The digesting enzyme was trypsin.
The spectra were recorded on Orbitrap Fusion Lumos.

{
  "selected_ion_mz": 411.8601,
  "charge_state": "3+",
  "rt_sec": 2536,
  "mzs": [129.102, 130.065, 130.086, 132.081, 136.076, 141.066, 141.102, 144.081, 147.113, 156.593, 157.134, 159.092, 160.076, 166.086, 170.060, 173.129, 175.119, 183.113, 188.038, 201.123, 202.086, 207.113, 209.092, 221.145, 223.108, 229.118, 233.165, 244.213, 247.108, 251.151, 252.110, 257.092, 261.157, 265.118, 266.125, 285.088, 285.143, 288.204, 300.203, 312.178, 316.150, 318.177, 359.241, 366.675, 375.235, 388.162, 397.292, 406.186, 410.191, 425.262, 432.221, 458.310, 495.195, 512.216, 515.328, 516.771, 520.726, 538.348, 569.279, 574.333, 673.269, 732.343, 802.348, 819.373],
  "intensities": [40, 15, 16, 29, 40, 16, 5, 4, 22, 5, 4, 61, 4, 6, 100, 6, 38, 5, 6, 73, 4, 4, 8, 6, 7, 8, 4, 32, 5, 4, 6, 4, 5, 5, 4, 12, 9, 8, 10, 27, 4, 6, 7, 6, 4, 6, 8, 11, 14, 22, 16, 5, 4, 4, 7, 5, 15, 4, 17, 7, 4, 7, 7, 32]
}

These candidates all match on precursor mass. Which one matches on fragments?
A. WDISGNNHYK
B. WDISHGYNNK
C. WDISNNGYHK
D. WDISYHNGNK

Which one? D, WDISYHNGNK.

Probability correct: 99%
Ions assigned: immonium W 159.09, immonium Y 136.08, y1-H2O+ 129.10, y7+ 819.37, y1+ 147.11, y5+ 569.28, y1-NH3+ 130.09, y4+ 432.22, y7++ 410.19, precursor-NH3+++ 406.19, y5++ 285.14, y6+ 732.34, b6+ 802.35, internal-SYH 388.16, y6++ 366.68, y3+ 318.18, y2+ 261.16, internal-DIS 316.15